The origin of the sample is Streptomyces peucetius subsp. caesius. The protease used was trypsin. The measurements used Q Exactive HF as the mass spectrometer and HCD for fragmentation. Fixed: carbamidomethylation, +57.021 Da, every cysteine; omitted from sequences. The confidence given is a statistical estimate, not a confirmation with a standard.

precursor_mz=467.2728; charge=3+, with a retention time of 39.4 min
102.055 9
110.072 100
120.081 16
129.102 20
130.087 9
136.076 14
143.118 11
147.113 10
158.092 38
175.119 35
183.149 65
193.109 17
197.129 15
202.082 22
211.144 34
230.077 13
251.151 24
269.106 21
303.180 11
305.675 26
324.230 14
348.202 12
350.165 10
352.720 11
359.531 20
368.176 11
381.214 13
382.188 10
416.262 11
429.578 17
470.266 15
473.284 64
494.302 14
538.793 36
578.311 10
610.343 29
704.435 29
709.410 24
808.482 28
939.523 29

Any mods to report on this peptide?
None.

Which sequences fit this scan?
LPLHMVVHGIGAR
Certainty: 0.99
Alternative assignments: nothing close

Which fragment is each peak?
mz,ion
175.119,y1 +R
303.180,y3 +GA
416.262,y4 +I
473.284,y5 +G
610.343,y6 +H
305.675,y6++
709.410,y7 +V
808.482,y8 +V
939.523,y9 +M
470.266,y9++
538.793,y10++ +H
359.531,y10+++
429.578,y12+++ +PL
211.144,b2 +LP
324.230,b3 +L
158.092,y1-NH3
183.149,a2
251.151,internal LH
269.106,internal HM
348.202,internal PLH
368.176,internal HMV
578.311,internal PLHMV
110.072,H immonium